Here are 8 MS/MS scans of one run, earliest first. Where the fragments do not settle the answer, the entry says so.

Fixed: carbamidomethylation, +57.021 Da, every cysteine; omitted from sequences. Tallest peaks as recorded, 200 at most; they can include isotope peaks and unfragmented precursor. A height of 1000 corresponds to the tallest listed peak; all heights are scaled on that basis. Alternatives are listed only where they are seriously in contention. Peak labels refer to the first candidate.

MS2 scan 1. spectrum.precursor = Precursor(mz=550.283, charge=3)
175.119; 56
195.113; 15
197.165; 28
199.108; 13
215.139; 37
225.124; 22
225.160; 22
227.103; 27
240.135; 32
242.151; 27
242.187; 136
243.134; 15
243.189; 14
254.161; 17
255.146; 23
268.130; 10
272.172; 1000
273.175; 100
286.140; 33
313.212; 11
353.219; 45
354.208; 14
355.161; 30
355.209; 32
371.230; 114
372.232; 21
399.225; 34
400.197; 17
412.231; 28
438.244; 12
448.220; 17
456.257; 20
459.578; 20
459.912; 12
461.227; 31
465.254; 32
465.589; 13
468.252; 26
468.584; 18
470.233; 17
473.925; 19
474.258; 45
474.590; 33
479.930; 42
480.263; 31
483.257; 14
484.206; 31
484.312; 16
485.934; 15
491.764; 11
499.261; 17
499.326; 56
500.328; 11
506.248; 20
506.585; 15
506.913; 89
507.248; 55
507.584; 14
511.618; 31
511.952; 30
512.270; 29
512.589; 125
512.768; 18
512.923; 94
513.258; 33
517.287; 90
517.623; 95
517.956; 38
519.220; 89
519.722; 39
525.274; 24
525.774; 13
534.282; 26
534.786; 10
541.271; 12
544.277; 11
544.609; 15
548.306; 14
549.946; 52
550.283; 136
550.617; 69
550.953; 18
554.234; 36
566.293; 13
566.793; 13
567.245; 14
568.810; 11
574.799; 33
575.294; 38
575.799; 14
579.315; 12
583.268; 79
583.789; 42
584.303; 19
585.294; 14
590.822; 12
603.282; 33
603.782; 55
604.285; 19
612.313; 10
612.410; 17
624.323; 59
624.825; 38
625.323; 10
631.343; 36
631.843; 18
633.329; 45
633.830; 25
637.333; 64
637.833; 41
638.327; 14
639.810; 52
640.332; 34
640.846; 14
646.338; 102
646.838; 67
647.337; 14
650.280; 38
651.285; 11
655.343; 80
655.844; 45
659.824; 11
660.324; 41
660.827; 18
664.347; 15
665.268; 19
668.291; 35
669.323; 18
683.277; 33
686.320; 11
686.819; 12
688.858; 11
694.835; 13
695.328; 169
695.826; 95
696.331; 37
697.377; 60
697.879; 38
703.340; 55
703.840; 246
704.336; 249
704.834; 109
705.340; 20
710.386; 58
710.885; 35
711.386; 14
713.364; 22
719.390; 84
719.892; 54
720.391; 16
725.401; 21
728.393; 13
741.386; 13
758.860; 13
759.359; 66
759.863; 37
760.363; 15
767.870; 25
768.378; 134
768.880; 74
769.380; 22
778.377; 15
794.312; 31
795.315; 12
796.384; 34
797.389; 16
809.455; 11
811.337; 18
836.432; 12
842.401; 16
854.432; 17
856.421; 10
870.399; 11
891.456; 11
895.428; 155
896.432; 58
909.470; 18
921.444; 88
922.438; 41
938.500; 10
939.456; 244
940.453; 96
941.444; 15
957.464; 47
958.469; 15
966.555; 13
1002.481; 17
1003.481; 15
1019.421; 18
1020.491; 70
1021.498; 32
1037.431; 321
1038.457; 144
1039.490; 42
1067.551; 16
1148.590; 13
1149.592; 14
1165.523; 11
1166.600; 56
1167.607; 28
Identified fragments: 272.172: y2, 1037.431: y8, 704.336: y11++, 939.456: y8-H3PO4, 695.328: y11-H2O++, 242.187: b2, 550.283: p+++, 768.378: y12++, 512.589: y12+++, 371.230: b3, 704.834: y11++ isotope, 273.175: y2 isotope, 940.453: y8-H3PO4 isotope, 517.623: p-H3PO4+++, 695.826: y11-H2O++ isotope, 512.923: y12+++ isotope, 519.220: y8++, 719.390: y12-H3PO4++, 655.343: y11-H3PO4++, 583.268: y9++, 768.880: y12++ isotope, 550.617: p+++ isotope, 499.326: internal KELK, 175.119: y1, 719.892: y12-H3PO4++ isotope, 639.810: y10++, 655.844: y11-H3PO4++ isotope, 353.219: b3-H2O, 519.722: y8++ isotope, 517.956: p-H3PO4+++ isotope, 215.139: internal EL-CO, 696.331: y11-H2O++ 2nd isotope, 554.234: y4, 513.258: y12+++ 2nd isotope, 683.277: y5, 355.209: y3-H3PO4, 794.312: y6-NH3, 484.206: internal PEQE, 355.161: internal PEQ, 227.103: internal PE, 534.282: y9-H3PO4++, 255.146: y2-NH3, 713.364: y6-H3PO4, 225.160: b2-NH3, 769.380: y12++ 2nd isotope, 225.124: internal EL-H2O, 372.232: b3 isotope, 705.340: y11++ 2nd isotope, 456.257: y4-H3PO4, 665.268: y5-H2O, 1019.421: y8-H2O, 811.337: y6, 550.953: p+++ 2nd isotope, 612.410: b5, 470.233: y8-H3PO4++, 254.161: y2-H2O, 720.391: y12-H3PO4++ 2nd isotope, 484.312: b4, 842.401: y7-H3PO4, 1067.551: y9-H3PO4, 544.609: p-NH3+++, 243.134: internal EL, 548.306: b9++, 585.294: y5-H3PO4, 243.189: b2 isotope, 483.257: internal KPEQ, 199.108: internal PE-CO, 966.555: b8, 590.822: y10-H3PO4++, 795.315: y6-NH3 isotope, 1165.523: y9, 500.328: internal KELK isotope, 544.277: p-H2O+++, 534.786: y9-H3PO4++ isotope
Shortlist:
1. IKELKPEQETT[+79.9663]PR (0.95)
Modifications: phosphorylation on T11; Formula: C68H118N19O26P; Observed mass: 1647.827 Da

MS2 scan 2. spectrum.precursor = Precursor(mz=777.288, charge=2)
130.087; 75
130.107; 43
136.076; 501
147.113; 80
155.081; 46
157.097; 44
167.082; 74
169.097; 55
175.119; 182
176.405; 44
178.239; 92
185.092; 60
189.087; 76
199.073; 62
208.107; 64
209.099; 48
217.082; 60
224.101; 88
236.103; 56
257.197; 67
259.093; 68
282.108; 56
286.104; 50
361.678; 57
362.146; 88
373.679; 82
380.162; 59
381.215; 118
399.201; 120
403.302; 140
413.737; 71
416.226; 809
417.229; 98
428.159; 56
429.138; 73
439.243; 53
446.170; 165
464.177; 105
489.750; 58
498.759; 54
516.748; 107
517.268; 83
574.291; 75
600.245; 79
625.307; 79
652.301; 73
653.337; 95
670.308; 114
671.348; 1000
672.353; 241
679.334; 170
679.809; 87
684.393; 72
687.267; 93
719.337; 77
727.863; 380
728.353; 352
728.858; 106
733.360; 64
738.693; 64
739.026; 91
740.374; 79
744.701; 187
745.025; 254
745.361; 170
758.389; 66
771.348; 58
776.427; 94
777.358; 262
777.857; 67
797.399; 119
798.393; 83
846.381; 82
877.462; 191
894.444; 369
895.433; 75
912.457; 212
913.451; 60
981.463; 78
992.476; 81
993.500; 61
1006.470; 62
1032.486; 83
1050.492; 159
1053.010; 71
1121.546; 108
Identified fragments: 671.348: y7, 416.226: y4, 136.076: immonium Y, 894.444: y10-H2O, 672.353: y7 isotope, 912.457: y10, 175.119: y1, 399.201: y4-NH3, 797.399: y9-H2O, 417.229: y4 isotope, 653.337: y7-H2O, 517.268: y5, 740.374: y8-H2O, 981.463: y11-H3PO4, 574.291: y6, 895.433: y10-NH3, 758.389: y8
Shortlist:
1. SGYS[+79.9663]S[+79.9663]PGSPGTPGSR (0.35)
2. SGYSS[+79.9663]PGS[+79.9663]PGTPGSR (0.25)
3. SGYS[+79.9663]SPGS[+79.9663]PGTPGSR (0.25)
Positional isomers that this scan does not fully resolve.
Observed mass: 1552.561 Da

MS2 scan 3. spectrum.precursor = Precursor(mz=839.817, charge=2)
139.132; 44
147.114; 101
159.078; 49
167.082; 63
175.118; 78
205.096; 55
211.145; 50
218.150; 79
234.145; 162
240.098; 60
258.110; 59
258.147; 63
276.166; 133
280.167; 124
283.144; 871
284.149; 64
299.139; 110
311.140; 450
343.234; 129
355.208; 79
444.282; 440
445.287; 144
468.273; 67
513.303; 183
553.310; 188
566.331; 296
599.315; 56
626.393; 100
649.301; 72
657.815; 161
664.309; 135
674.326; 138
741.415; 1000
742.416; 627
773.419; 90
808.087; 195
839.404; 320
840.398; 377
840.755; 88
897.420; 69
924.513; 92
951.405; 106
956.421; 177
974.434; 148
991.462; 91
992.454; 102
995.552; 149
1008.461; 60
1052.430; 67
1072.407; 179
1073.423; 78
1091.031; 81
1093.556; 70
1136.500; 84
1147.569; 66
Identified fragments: 283.144: a2, 311.140: b2, 553.310: y5, 951.405: y9, 147.114: y1, 355.208: y3, 218.150: y2, 284.149: a2 isotope
Shortlist:
1. FYYSS[+79.9663]GSSS[+79.9663]PTHAK (0.20)
2. FYYS[+79.9663]SGSSS[+79.9663]PTHAK (0.15)
3. FYYSSGSS[+79.9663]S[+79.9663]PTHAK (0.10)
4. FYY[+79.9663]SSGSSS[+79.9663]PTHAK (0.10)
Positional isomers that this scan does not fully resolve.
Observed mass: 1677.619 Da

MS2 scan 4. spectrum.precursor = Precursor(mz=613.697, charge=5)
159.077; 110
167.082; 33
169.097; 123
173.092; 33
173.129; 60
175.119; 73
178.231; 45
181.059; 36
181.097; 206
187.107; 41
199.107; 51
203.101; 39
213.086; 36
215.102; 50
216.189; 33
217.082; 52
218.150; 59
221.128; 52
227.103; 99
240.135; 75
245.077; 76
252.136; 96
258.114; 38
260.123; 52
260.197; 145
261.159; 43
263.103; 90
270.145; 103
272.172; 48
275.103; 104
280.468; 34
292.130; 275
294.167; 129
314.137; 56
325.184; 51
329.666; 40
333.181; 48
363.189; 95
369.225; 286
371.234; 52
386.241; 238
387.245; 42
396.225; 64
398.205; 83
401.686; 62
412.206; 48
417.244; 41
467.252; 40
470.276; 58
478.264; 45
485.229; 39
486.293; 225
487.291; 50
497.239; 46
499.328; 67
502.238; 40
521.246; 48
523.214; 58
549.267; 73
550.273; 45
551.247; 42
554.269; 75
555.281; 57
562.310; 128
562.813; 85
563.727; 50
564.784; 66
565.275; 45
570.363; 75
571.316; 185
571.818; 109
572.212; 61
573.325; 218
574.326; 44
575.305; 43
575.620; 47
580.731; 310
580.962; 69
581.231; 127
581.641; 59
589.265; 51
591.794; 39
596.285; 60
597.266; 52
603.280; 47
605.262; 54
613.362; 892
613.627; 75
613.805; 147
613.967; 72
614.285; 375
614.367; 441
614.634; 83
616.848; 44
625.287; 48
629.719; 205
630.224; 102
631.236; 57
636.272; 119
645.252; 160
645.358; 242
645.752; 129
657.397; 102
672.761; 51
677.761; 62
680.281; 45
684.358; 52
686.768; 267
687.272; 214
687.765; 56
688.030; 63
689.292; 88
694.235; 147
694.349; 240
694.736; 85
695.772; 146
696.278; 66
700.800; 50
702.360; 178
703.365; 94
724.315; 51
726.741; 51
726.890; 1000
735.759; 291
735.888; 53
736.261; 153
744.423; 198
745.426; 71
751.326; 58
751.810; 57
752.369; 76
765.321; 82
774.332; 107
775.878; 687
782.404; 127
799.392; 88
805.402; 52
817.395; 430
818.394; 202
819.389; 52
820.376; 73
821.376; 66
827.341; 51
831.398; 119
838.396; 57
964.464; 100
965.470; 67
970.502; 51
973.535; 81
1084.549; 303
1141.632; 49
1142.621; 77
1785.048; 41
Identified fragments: 386.241: y4, 744.423: y8, 571.316: y12++, 562.310: y12-H2O++, 159.077: b2, 571.818: y12++ isotope, 657.397: y7, 562.813: y12-H2O++ isotope, 973.535: y10, 570.363: y6, 745.426: y8 isotope, 499.328: y5, 218.150: y2, 260.123: b3, 1141.632: y12, 478.264: y10-H2O++, 387.245: y4 isotope
Shortlist:
1. SATPATDGRAT[+79.9663]PATEESTVPATQSSALPAAK (0.60)
2. SAT[+79.9663]PATDGRATPATEESTVPATQSSALPAAK (0.10)
3. SATPAT[+79.9663]DGRATPATEESTVPATQSSALPAAK (0.10)
Positional isomers that this scan does not fully resolve.
Observed mass: 3063.449 Da

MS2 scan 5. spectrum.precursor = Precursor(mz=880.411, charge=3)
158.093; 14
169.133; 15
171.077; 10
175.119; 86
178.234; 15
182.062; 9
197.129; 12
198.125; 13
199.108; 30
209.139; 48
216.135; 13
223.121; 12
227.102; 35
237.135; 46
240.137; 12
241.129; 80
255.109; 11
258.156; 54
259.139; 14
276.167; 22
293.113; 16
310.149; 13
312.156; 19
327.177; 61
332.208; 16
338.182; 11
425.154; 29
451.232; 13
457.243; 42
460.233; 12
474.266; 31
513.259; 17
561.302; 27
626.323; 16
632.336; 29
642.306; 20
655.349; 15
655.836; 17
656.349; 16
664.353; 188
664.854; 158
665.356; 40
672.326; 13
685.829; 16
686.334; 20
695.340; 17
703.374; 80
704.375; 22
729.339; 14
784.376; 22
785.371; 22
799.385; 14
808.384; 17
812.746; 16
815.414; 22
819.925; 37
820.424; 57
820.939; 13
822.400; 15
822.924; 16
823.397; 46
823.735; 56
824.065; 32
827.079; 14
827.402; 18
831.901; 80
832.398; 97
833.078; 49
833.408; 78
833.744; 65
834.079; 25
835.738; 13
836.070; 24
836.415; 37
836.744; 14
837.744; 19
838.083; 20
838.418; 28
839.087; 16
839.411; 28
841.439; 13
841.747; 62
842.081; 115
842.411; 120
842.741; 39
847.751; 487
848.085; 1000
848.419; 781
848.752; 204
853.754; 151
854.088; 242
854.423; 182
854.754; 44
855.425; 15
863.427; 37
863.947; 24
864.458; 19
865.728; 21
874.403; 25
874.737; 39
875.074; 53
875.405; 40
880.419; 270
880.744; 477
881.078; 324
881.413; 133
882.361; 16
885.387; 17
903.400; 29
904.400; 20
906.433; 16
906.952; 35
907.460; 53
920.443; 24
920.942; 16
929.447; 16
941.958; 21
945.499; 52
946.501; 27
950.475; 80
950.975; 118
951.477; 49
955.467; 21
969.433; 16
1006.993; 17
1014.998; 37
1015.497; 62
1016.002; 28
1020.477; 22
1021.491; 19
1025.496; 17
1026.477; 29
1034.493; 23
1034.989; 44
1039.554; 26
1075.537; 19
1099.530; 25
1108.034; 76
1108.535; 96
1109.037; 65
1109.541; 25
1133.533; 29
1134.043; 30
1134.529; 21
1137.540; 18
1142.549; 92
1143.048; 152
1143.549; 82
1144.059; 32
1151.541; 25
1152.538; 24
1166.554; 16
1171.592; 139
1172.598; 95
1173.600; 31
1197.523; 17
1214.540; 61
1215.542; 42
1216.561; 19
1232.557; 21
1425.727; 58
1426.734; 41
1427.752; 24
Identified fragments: 848.085: p-H3PO4+++ isotope, 848.419: p-H3PO4+++ 2nd isotope, 847.751: p-H3PO4+++, 848.752: p-H3PO4+++ 3rd isotope, 664.353: y12++, 664.854: y12++ isotope, 1143.048: y21-H3PO4++ isotope, 1171.592: y11, 950.975: y18++ isotope, 1108.535: y20++ isotope, 1172.598: y11 isotope, 1142.549: y21-H3PO4++, 175.119: y1, 1143.549: y21-H3PO4++ 2nd isotope, 703.374: y7, 241.129: b2-NH3, 950.475: y18++, 1108.034: y20++, 1109.037: y20++ 2nd isotope, 1015.497: y19++ isotope, 327.177: b3-H3PO4, 1214.540: b11-H3PO4, 820.424: y15++ isotope, 258.156: b2, 875.074: p-H2O+++ 2nd isotope, 907.460: y17++ isotope, 945.499: y9, 951.477: y18++ 2nd isotope, 1034.989: b19-H3PO4++ isotope, 1215.542: b11-H3PO4 isotope, 457.243: y4-NH3, 875.405: p-H2O+++ 3rd isotope, 665.356: y12++ 2nd isotope, 874.737: p-H2O+++ isotope, 1014.998: y19++, 819.925: y15++, 227.102: internal PE, 906.952: y17++, 1144.059: y21-H3PO4++ 3rd isotope, 1173.600: y11 2nd isotope, 474.266: y4, 199.108: internal PT, 1134.043: b21-H3PO4++ isotope, 903.400: b8-H3PO4, 425.154: b3, 632.336: y6, 1133.533: b21-H3PO4++, 1016.002: y19++ 2nd isotope, 946.501: y9 isotope, 561.302: y5, 874.403: p-H2O+++, 1109.541: y20++ 3rd isotope, 1034.493: b19-H3PO4++, 704.375: y7 isotope, 276.167: y2, 941.958: y18-NH3++, 686.334: b12-H3PO4++ isotope, 904.400: b8-H3PO4 isotope, 312.156: internal PVD, 655.836: y12-NH3++, 513.259: b4-H3PO4, 685.829: b12-H3PO4++, 655.349: y12-H2O++, 169.133: internal PV-CO, 158.093: y1-NH3, 259.139: y2-NH3, 197.129: internal PV
Shortlist:
1. TRS[+79.9663]WESSSPVDRPELEAASPTTR (0.99)
Modifications: phosphorylation on S3; Formula: C107H172N33O43P; Observed mass: 2638.211 Da

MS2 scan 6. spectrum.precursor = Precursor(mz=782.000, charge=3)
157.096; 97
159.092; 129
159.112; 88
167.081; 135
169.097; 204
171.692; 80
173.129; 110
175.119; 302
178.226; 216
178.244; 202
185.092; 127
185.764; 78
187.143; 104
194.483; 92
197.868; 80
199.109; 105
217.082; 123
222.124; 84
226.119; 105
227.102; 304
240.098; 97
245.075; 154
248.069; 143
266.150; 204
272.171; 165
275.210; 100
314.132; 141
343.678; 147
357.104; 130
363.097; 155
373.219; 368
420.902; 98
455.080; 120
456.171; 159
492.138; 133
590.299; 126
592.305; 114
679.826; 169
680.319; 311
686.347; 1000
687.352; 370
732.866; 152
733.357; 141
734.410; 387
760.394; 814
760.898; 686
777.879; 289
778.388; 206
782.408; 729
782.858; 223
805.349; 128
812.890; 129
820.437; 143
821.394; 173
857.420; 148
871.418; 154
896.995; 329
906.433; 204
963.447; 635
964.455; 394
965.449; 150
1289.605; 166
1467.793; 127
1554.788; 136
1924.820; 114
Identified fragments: 686.347: y6, 963.447: y9, 964.455: y9 isotope, 687.352: y6 isotope, 373.219: y3, 175.119: y1, 777.879: y15-H3PO4++, 906.433: y8, 821.394: y16-H3PO4++, 679.826: y13-H3PO4++, 1289.605: y12, 363.097: b3, 343.678: y6++, 248.069: b2, 314.132: internal PSE, 492.138: b4
Shortlist:
1. SCDELSPVS[+79.9663]PTQGGYPSEPTR (0.95)
Modifications: phosphorylation on S9; Formula: C94H147N26O40PS; Observed mass: 2342.978 Da

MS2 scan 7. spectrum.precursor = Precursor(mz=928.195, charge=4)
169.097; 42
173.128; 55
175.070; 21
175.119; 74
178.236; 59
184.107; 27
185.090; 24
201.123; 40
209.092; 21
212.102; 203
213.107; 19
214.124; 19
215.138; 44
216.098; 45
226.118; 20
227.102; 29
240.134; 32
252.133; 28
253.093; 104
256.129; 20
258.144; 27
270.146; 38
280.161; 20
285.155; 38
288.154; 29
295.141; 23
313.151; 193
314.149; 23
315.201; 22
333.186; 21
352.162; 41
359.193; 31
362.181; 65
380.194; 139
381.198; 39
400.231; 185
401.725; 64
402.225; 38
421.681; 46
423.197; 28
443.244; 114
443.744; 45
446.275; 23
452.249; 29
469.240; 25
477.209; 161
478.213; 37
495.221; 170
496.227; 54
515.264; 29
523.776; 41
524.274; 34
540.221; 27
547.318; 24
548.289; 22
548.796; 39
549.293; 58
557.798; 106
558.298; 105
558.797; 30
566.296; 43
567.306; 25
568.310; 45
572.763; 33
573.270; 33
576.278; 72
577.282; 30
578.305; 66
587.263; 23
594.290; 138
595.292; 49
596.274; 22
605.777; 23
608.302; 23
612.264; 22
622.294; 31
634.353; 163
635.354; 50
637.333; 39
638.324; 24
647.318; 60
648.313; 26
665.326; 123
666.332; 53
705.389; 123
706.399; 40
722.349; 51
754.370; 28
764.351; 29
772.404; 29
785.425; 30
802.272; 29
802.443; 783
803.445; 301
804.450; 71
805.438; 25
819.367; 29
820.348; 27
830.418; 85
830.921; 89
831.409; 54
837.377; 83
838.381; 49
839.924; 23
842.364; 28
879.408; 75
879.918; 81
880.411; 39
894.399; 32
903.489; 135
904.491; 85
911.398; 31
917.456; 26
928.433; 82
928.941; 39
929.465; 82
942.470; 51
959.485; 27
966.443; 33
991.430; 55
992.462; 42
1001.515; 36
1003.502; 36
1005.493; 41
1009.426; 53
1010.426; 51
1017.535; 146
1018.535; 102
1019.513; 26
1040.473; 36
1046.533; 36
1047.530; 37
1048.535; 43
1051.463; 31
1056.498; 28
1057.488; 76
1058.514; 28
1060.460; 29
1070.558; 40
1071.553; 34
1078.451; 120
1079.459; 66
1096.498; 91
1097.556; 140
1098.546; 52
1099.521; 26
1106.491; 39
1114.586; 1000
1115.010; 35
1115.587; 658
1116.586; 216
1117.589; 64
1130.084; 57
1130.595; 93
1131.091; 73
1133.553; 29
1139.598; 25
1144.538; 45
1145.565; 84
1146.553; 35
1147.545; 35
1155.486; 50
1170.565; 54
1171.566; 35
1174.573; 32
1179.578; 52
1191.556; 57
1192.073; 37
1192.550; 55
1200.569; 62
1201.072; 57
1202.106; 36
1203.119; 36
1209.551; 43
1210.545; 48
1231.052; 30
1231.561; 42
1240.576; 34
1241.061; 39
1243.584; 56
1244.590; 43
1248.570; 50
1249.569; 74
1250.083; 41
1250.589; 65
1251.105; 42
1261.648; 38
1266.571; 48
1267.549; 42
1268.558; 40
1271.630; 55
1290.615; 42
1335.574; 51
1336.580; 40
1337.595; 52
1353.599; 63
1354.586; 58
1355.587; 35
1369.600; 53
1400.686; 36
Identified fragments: 1114.586: y11, 802.443: y8, 1115.587: y11 isotope, 803.445: y8 isotope, 1116.586: y11 2nd isotope, 212.102: internal PN, 313.151: internal PNT, 495.221: b4, 634.353: y6, 477.209: b4-H2O, 1017.535: y10, 1097.556: y11-NH3, 380.194: b3, 594.290: b5, 903.489: y9, 705.389: y7, 665.326: b6, 1078.451: b11-H2O, 443.244: y9-H2O++, 557.798: y11++, 558.298: y11++ isotope, 253.093: internal HD, 1018.535: y10 isotope, 904.491: y9 isotope, 837.377: b8, 175.119: y1, 576.278: b5-H2O, 804.450: y8 2nd isotope, 1079.459: b11-H2O isotope, 362.181: b3-H2O, 1117.589: y11 3rd isotope, 401.725: y8++, 1353.599: b14, 647.318: b6-H2O, 173.128: internal SL-CO, 496.227: b4 isotope, 1170.565: y23-NH3++, 1009.426: b10, 666.332: b6 isotope, 1337.595: b14-H2O 2nd isotope, 1010.426: b10 isotope, 722.349: b7, 1335.574: b14-H2O, 635.354: y6 isotope, 595.292: b5 isotope, 838.381: b8 isotope, 1210.545: b12 isotope, 1266.571: b13, 443.744: y9-H2O++ isotope, 216.098: internal NT, 568.310: internal PSLGNV, 215.138: a2, 566.296: a5, 1209.551: b12, 169.097: internal PA, 352.162: internal HDV, 706.399: y7 isotope, 201.123: internal SL, 1336.580: b14-H2O isotope, 637.333: a6, 381.198: b3 isotope, 548.796: y11-H2O++, 270.146: internal TPA, 402.225: y8++ isotope, 285.155: internal LGN, 478.213: b4-H2O isotope, 894.399: b9, 240.134: internal SLG-H2O, 577.282: b5-H2O isotope, 558.797: y11++ 2nd isotope, 785.425: y8-NH3, 819.367: b8-H2O, 452.249: y9++, 252.133: internal PGP, 423.197: internal HDVA, 184.107: internal PN-CO, 258.144: internal SLG, 469.240: internal PSLGN, 547.318: y5, 295.141: internal PNT-H2O, 446.275: y4, 596.274: b12-H2O++, 333.186: y3, 256.129: internal GPT, 213.107: internal PN isotope
Shortlist:
1. EIHDVAGDGDSLGSPGPTRS[+79.9663]PSLGNVPNTPASTISAR (0.65)
2. EIHDVAGDGDSLGSPGPTRSPS[+79.9663]LGNVPNTPASTISAR (0.20)
3. EIHDVAGDGDSLGSPGPT[+79.9663]RSPSLGNVPNTPASTISAR (0.05)
4. EIHDVAGDGDSLGS[+79.9663]PGPTRSPSLGNVPNTPASTISAR (0.05)
Positional isomers that this scan does not fully resolve.
Observed mass: 3708.751 Da

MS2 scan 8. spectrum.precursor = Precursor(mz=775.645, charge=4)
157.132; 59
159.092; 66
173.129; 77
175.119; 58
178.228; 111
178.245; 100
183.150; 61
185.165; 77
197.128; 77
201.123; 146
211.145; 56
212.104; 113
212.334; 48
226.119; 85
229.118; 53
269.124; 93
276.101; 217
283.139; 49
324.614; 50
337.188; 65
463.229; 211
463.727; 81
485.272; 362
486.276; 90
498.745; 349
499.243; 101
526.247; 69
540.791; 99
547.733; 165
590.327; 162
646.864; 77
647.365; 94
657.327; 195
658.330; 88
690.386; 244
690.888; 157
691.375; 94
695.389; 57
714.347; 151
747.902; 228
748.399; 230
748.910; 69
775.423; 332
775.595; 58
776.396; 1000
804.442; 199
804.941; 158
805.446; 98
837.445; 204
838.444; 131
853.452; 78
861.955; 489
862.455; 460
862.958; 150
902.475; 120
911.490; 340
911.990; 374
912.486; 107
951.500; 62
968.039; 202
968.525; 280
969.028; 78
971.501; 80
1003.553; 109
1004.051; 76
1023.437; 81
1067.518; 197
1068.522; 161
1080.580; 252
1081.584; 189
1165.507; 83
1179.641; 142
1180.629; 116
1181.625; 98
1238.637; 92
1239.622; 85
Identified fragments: 861.955: y17++, 862.455: y17++ isotope, 911.990: y18++ isotope, 485.272: y5, 911.490: y18++, 1080.580: y11, 690.386: y14++, 748.399: y15++ isotope, 747.902: y15++, 837.445: y9, 968.039: y19++, 804.442: y16++, 1067.518: b11-H3PO4, 657.327: b6-H3PO4, 1081.584: y11 isotope, 590.327: y12++, 1068.522: b11-H3PO4 isotope, 804.941: y16++ isotope, 690.888: y14++ isotope, 714.347: b7-H3PO4, 862.958: y17++ 2nd isotope, 201.123: internal SL, 1179.641: y12, 838.444: y9 isotope, 902.475: y18-H2O++, 212.104: internal PN, 1003.553: y20++, 912.486: y18++ 2nd isotope, 540.791: y11++, 805.446: y16++ 2nd isotope, 647.365: y13++ isotope, 269.124: internal GPN, 486.276: y5 isotope, 658.330: b6-H3PO4 isotope, 1165.507: b11, 853.452: y17-NH3++, 173.129: internal SL-CO, 646.864: y13++, 1004.051: y20++ isotope, 229.118: internal DL, 283.139: internal PNA
Shortlist:
1. T[+79.9663]PESFLGPNAALVDLDSLVSRPGPTPPGSK (0.85)
2. TPES[+79.9663]FLGPNAALVDLDSLVSRPGPTPPGSK (0.15)
Positional isomers that this scan does not fully resolve.
Modifications: phosphorylation on T1; Formula: C134H216N35O47P; Observed mass: 3098.551 Da

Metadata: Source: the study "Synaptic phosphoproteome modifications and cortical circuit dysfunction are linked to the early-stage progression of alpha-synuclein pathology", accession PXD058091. Sample origin: Mus musculus. Recorded for this sample: strain: C57; material: sensorimotor cortex homogenate; treatment: alpha-synuclein preformed fibrils; time: 3 months post-injection; extract: phosphopeptide enrichment (PolyMAC). Enzyme used for proteolysis: trypsin. The measurements used Orbitrap Fusion Lumos as the mass spectrometer and HCD for fragmentation.